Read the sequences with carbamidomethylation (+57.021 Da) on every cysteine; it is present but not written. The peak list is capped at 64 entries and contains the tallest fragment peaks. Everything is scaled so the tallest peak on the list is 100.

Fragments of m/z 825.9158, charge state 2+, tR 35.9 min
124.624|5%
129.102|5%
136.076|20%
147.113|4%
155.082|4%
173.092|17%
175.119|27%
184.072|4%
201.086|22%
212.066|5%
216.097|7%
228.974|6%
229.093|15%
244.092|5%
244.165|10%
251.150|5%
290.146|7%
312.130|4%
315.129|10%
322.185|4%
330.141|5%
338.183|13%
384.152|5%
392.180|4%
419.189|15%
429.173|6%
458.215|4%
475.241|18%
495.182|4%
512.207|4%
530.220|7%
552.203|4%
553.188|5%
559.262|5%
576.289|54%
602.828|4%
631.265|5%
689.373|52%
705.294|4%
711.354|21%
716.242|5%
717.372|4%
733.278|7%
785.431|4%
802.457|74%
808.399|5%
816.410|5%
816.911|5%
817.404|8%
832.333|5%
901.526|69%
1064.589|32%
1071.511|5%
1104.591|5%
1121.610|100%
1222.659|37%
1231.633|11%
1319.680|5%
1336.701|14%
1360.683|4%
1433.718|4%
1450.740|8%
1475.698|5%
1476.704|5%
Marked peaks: 1121.610 y9 | 802.457 y6 | 901.526 y7 | 576.289 y4 | 689.373 y5 | 1222.659 y10 | 1064.589 y8 | 175.119 y1 | 201.086 b2 | 136.076 imm. Y | 475.241 y3 | 173.092 a2 | 229.093 internal NN | 1336.701 y11 | 338.183 y2 | 315.129 b3 | 1450.740 y12 | 817.404 prec-NH3++ | 216.097 internal NT | 530.220 b5 | 733.278 b7-NH3 | 429.173 b4 | 816.911 prec-H2O++ | 1476.704 b13 | 1319.680 y11-NH3 | 330.141 internal NNT | 559.262 y4-NH3 | 1104.591 y9-NH3 | 244.092 internal EN | 1433.718 y12-NH3 | 602.828 y10-H2O++ | 785.431 y6-NH3 | 458.215 y3-NH3 | 312.130 internal NNT-H2O | 512.207 b5-H2O
Candidates, best first:
  AENNTGYVIITHYR | firm, 99%
Mods: none
Precursor mass error: +0.5 ppm
Neutral mass: 1649.817 Da

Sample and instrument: Conditions of this sample: organism: Metallosphaera javensis and Candidatus Micrarchaeota ARM-1; material: whole cells; treatment: co-culture with symbiont ARM-1. The enzyme used for digestion was trypsin. Peptides were fragmented with HCD and the spectra were recorded on Orbitrap Exploris 480.